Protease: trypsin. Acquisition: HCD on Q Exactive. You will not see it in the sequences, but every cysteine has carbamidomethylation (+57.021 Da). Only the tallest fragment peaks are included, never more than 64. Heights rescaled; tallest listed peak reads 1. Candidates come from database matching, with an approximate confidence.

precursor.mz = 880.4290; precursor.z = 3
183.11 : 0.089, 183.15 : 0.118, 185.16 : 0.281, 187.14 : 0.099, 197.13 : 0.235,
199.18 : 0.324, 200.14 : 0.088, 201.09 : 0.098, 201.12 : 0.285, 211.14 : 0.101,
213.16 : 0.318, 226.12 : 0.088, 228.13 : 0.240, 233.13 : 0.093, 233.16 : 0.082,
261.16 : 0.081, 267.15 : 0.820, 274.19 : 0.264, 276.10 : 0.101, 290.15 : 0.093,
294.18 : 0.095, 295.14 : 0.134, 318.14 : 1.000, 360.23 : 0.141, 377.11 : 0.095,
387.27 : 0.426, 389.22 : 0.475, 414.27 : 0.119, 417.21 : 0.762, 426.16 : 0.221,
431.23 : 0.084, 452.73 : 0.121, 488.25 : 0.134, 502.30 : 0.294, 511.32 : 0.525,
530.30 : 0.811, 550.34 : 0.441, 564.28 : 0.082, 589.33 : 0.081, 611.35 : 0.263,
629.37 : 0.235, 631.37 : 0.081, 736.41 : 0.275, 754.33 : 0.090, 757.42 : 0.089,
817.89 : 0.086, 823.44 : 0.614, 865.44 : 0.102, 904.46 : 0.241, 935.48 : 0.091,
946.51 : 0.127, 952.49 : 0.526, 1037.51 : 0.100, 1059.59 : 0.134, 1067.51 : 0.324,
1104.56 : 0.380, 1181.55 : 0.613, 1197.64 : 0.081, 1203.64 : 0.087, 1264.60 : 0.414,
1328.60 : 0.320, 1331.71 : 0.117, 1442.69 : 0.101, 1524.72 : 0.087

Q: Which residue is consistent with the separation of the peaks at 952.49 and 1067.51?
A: Observed difference: 115.02. Matching residue: aspartate (D). Residue mass: 115.03.

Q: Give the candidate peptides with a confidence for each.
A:
1. FFPGYVLVQM(ox)IM(ox)NDESWYLVR: 99%

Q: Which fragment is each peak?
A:
267.15  a(2)
274.19  y(2)
295.14  b(2)
318.14  int PGY
377.11  int M(ox)ND
387.27  y(3)
417.21  int PGYV
488.25  int LVQM(ox)
530.30  int PGYVL
550.34  y(4)
629.37  int PGYVLV
736.41  y(5)
823.44  y(6)
952.49  y(7)
1067.51  y(8)
1181.55  y(9)
1264.60  y(10)-CH4SO
1328.60  y(10)
1524.72  y(12)-CH4SO

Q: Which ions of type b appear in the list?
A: b2.

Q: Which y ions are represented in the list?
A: y2, y3, y4, y5, y6, y7, y8, y9 and y10.